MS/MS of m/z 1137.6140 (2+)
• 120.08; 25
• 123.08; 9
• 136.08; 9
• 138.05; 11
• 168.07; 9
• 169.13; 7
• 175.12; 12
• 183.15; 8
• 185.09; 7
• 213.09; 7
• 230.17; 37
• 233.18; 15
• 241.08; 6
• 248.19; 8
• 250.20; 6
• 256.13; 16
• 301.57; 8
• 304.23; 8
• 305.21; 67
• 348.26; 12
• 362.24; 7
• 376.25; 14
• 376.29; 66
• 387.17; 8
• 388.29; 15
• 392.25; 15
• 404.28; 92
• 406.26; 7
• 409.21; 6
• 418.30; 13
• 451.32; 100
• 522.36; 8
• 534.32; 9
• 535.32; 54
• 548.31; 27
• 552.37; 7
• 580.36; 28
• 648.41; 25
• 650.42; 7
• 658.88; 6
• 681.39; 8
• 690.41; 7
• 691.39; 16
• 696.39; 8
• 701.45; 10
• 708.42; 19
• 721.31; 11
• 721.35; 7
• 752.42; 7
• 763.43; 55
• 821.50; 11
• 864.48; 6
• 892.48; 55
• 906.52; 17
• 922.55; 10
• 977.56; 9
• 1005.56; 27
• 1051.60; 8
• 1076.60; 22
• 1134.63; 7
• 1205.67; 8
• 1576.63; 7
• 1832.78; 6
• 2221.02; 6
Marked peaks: y1 +K(tmtpro) (451.32); y2 +E (580.36); y3 +Q (708.42); y4 +L (821.50); y5 +T (922.55); y6 +E (1051.60); b1 +(tmtpro)-V (404.28); b2 +M (535.32); b3 +L (648.41); b4 +D (763.43); b5 +E (892.48); b6 +L (1005.56); b7 +A (1076.60); y3-H2O (690.41); y3-NH3 (691.39); y7-CH4SO (1134.63); y8-CH4SO (1205.67); a1 (376.29); a5 (864.48); a6 (977.56); cleaved tag (305.21)
Putative peptide: (tmtpro)-VMLDELAM(ox)ETLQEK(tmtpro)
Assignment confidence: high, 99%
Could also be: none
Modified residues: a TMTpro tag on the N-terminus, oxidation on M8 and a TMTpro tag on K14; Molecular formula: C86[13C]14H170N18[15N]4O32S2; Calculated mass: 2273.2144 Da; Mass error: -0.4 ppm; Matched intensity: 60%; Protein match: GRIP1-associated protein 1 (Gripap1, Q9JHZ4); Protein's organism: Rattus norvegicus; Observed mass: 2273.213 Da

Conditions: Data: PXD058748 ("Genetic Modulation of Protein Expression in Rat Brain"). The analysed material came from Rattus norvegicus. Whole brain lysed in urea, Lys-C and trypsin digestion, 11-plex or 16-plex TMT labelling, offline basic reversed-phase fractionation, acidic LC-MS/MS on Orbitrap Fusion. The sample: material: whole brain. The peptides result from digestion with trypsin. Acquisition details: instrument Orbitrap Fusion, fragmentation HCD.